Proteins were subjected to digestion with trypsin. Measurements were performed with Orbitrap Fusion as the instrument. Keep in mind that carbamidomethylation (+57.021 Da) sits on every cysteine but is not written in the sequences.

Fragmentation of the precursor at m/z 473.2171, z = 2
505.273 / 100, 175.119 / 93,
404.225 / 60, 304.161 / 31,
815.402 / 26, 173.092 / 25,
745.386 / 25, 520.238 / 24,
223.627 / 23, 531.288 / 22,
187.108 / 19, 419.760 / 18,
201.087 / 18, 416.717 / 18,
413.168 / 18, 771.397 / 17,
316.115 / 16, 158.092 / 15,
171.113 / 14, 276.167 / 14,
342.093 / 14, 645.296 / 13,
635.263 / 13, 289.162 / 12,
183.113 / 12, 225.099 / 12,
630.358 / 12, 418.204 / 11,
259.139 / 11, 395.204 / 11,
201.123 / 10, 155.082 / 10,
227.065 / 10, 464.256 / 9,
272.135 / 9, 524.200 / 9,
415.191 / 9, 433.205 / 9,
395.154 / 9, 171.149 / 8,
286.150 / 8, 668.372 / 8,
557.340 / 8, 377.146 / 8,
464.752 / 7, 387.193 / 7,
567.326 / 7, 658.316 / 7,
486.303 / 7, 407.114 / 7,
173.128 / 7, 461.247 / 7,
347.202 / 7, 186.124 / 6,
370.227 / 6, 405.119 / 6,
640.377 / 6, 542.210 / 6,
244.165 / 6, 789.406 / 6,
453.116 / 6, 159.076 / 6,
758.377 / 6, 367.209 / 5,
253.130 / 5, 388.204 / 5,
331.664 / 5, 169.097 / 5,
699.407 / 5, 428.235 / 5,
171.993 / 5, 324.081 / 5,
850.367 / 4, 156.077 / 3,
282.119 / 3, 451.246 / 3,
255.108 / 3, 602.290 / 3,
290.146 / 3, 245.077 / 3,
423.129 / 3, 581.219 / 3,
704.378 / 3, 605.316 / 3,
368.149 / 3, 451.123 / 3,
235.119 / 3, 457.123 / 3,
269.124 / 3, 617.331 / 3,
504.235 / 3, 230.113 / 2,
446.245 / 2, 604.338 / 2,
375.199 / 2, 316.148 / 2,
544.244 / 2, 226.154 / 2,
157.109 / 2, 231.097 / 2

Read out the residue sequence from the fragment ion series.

The precursor ion at m/z 473.2171 carries charge 2+, so its neutral mass is 944.420 Da.

y ions read from the C-terminal end; the starting point is water plus a proton (19.018):
y1 175.119: +156.101 = R
y2 276.167: +101.048 = T
y3 347.202: +71.035 = A
y4 404.225: +57.023 = G
y5 505.273: +101.048 = T
y6 604.338: +99.065 = V
From the final y ion to the whole peptide (MH+): 341.09 = an unresolved gap

b ladder as read from the N-terminus, with a proton (1.007) as the base:
b ion 227.065: +226.058 = an unresolved gap
b ion 342.093: +115.028 = D
b ion 542.210: +200.117 = a gap consistent with L/I + S, or T + V

The steps fix [226.058 Da]DVTGATR, where a mass stands for residues that they leave open.

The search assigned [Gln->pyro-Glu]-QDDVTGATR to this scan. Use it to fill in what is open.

226.058 Da is [Gln->pyro-Glu]-QD, whose residues add up to 226.059.
Its calculated mass is 944.420 Da, and the precursor gives 944.420.

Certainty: confident
Explained peaks:
y1-H2O 157.109
y1-NH3 158.092
y1 175.119
b2 227.065
int(TGA) 230.113
y2-NH3 259.139
y2 276.167
int(DVT) 316.148
b3-H2O 324.081
b3 342.093
y3 347.202
y4 404.225
y5 505.273
b5-H2O 524.200
b5 542.210
b6-H2O 581.219
y6 604.338
Further peaks fit a co-eluting peptide: AEDVIENR, charge 2, m/z 473.24; its peaks: b2 201.087, y2 289.162, b3 316.115, y3 418.204, y4 531.288, y5 630.358, y6 745.386